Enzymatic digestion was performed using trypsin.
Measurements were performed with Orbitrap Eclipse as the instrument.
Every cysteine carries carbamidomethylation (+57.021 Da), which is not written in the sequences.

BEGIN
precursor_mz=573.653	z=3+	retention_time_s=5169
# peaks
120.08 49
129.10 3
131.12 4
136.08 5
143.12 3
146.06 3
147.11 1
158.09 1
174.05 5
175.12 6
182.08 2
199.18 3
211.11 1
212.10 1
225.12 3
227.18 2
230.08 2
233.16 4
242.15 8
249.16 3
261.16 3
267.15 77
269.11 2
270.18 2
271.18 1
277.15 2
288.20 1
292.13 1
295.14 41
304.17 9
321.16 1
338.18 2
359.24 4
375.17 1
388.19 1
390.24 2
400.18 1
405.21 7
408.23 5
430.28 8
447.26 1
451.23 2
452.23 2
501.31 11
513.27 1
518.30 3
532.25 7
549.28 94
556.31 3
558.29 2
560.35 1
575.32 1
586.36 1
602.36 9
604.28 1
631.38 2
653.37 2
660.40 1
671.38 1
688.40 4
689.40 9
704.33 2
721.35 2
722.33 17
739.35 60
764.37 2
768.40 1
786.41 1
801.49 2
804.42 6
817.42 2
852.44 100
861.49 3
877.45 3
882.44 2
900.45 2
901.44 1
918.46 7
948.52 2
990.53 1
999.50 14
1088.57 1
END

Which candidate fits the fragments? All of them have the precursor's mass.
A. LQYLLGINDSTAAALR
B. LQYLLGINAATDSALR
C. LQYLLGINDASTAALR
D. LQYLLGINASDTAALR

Candidate A: LQYLLGINDSTAAALR. Matched b and y ions: 16 for A, 12 for B, 14 for C and 13 for D.

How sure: very high, 99%
Peaks accounted for: 175.12 -> y1 +R | 288.20 -> y2 +L | 359.24 -> y3 +A | 430.28 -> y4 +A | 501.31 -> y5 +A | 602.36 -> y6 +T | 689.40 -> y7 +S | 804.42 -> y8 +D | 918.46 -> y9 +N | 1088.57 -> y11 +GI | 242.15 -> b2 +LQ | 405.21 -> b3 +Y | 518.30 -> b4 +L | 631.38 -> b5 +L | 688.40 -> b6 +G | 801.49 -> b7 +I | 158.09 -> y1-NH3 | 271.18 -> y2-NH3 | 786.41 -> y8-H2O | 900.45 -> y9-H2O | 901.44 -> y9-NH3 | 225.12 -> b2-NH3 | 388.19 -> b3-NH3 | 671.38 -> b6-NH3 | 136.08 -> immonium Y